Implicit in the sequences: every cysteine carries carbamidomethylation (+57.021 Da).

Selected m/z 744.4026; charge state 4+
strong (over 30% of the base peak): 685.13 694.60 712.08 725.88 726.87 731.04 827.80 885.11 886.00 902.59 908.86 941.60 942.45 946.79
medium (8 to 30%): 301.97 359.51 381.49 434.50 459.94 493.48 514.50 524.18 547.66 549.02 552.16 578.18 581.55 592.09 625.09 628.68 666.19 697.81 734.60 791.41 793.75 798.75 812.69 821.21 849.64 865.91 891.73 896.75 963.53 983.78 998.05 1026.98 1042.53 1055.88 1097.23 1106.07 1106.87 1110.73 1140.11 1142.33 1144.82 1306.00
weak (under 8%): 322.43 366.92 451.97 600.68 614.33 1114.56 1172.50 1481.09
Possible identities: no reliable match
Measured neutral mass: 2973.581 Da

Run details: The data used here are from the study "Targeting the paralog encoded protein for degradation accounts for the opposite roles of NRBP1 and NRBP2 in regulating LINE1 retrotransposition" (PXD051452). Taxon: Homo sapiens. Experimental condition: strain: MCF-7; material: cells; extract: immunoprecipitate, in-gel trypsin digest. Enzyme used for proteolysis: trypsin. Fragment tolerance: 0.5 m/z.